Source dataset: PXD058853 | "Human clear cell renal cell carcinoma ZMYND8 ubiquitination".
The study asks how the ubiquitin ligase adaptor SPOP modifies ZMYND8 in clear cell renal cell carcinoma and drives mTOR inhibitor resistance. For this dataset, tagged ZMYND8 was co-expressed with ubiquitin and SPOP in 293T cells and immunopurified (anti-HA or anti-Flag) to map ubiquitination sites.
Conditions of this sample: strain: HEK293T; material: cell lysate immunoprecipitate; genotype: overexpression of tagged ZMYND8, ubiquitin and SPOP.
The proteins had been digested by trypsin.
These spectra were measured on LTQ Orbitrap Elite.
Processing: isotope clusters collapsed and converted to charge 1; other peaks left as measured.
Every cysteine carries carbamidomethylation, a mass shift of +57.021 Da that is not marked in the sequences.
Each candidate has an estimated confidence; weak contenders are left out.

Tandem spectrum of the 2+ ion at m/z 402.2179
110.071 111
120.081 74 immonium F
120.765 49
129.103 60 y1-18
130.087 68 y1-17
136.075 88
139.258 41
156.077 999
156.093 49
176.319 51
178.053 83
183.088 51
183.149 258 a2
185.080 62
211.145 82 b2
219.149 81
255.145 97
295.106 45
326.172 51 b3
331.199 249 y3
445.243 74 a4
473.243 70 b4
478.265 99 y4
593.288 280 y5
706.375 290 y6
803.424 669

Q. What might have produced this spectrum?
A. PLDFPSK - 98%